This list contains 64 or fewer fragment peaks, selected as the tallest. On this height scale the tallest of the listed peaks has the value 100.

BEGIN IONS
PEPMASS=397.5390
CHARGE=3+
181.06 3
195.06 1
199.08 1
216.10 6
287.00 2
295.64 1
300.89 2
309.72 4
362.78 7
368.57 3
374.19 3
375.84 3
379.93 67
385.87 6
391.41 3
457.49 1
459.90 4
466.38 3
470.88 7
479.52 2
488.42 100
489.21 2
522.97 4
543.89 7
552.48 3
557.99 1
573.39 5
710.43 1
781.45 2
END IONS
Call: SQGHAHAQNLK
Certainty: 0.99
Other contenders: none in contention
Molecular formula: C49H79N19O16; Calculated mass: 1189.5952 Da; Mass error: -0.0 ppm; Explained intensity: 54%; Cleavages seen: 9 of 10; Source protein: Ketol-acid reductoisomerase (NADP(+)) (ilvC, A6QIQ2); Position in protein: 27-37; Taxon: Staphylococcus aureus; Termini: one end was not made by the enzyme; Order not shown by the fragments: A7-Q8
Identified fragments:
m/z 216.10: b2
m/z 309.72: b6++
m/z 374.19: y3
m/z 391.41: y7++
m/z 459.90: y8++
m/z 466.38: b9++
m/z 488.42: y9++
m/z 522.97: b10++
m/z 552.48: y10++
m/z 573.39: y5
m/z 710.43: y6
m/z 781.45: y7

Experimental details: organism=Staphylococcus aureus subsp. aureus str. Newman. Sample conditions: strain: Newman; material: cells; medium: chemically defined medium without methionine; treatment: methionine addition after methionine deprivation; dose: 10 mM methionine. enzyme=trypsin. Fragments were measured at unit resolution, so match them within 0.5 m/z.